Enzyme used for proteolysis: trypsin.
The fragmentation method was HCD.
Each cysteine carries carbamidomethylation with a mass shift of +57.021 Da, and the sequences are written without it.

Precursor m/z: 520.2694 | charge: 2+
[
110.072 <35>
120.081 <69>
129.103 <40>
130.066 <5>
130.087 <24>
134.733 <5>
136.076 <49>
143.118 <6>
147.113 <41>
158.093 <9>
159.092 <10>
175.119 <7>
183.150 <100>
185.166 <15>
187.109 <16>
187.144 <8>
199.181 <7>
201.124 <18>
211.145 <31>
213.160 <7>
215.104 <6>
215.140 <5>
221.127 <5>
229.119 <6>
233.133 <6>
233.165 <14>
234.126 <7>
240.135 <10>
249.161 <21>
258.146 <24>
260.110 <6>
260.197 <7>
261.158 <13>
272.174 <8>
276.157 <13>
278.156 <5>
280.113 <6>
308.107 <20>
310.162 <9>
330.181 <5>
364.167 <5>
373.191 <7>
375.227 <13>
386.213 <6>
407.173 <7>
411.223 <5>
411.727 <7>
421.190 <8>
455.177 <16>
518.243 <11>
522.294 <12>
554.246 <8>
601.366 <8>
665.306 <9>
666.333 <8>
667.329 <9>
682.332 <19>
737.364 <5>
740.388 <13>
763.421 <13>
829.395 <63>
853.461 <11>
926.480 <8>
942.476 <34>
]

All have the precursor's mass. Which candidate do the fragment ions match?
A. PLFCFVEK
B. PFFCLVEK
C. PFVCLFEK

Candidate A, PLFCFVEK. How many b and y ions match? 10 for A, 5 for B and 3 for C.

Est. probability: 99%
Labelled peaks: 120.08 is F immonium | 129.10 is y1-H2O+ | 130.09 is y1-NH3+ | 147.11 is y1+ | 183.15 is a2+ | 201.12 is int VE-CO | 211.15 is b2+ | 229.12 is int VE | 233.17 is int LF-CO | 258.15 is y2-H2O+ | 261.16 is int LF | 276.16 is y2+ | 280.11 is int FC-CO | 308.11 is int FC | 375.23 is y3+ | 407.17 is int CFV | 421.19 is int LFC | 455.18 is int FCF | 518.24 is b4+ | 522.29 is y4+ | 554.25 is int FCFV | 665.31 is b5+ | 682.33 is y5+ | 829.40 is y6+ | 942.48 is y7+